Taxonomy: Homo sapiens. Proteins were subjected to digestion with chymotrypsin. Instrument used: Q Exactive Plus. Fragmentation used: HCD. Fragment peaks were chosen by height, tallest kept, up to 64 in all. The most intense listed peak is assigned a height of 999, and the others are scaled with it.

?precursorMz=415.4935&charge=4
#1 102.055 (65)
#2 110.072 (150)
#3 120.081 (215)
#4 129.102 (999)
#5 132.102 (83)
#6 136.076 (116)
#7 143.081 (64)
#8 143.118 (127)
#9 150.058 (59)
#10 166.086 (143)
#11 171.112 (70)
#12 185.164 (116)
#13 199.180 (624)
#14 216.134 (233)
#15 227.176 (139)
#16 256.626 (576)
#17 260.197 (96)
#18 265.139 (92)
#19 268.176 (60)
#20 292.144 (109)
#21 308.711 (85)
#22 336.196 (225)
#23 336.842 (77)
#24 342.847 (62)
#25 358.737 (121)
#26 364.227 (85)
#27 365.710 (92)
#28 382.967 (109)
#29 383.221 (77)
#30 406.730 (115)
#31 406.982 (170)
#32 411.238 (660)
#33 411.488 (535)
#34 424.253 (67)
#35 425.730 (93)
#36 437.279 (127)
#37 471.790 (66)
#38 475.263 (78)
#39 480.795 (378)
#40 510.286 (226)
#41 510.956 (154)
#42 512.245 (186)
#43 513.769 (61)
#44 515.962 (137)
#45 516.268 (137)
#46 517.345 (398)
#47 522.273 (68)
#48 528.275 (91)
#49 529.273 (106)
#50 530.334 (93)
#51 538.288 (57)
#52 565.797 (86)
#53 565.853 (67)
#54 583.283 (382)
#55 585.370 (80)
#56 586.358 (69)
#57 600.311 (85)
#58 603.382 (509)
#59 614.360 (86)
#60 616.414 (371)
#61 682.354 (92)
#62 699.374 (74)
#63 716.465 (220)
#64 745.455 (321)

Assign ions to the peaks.
132.102 → y1 +L
260.197 → y2 +K
517.345 → y4 +TR
616.414 → y5 +V
308.711 → y5(2+)
745.455 → y6 +E
437.279 → y7(2+) +K
480.795 → y8(2+) +S
530.334 → y9(2+) +V
565.853 → y10(2+) +A
510.956 → y13(3+) +RED
529.273 → b4
265.139 → b4(2+)
600.311 → b5 +A
699.374 → b6 +V
522.273 → b9(2+) +SKE
364.227 → y6-18(2+)
471.790 → y8-18(2+)
614.360 → y11-18(2+)
268.176 → b2-17
512.245 → b4-17
256.626 → b4-17(2+)
583.283 → b5-17
292.144 → b5-17(2+)
682.354 → b6-17
513.769 → b9-17(2+)
411.238 → prec-17(4+)
143.118 → internal-AV-28
171.112 → internal-AV
216.134 → internal-SK
102.055 → immonium E
411.488 → prec-17(4+) M+1

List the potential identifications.
KREDAVSKEVTRKL
Reliability: 0.99

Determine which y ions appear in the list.
y1, y2, y4, y5, y6, y7, y8, y9, y10 and y13.

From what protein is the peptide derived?
Translocon-associated protein subunit gamma (SSR3, Q9UNL2), residues 91 to 104.

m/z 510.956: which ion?
The signal at m/z 510.956 corresponds to y13(3+), namely the last 13 residues (REDAVSKEVTRKL), charge 3+.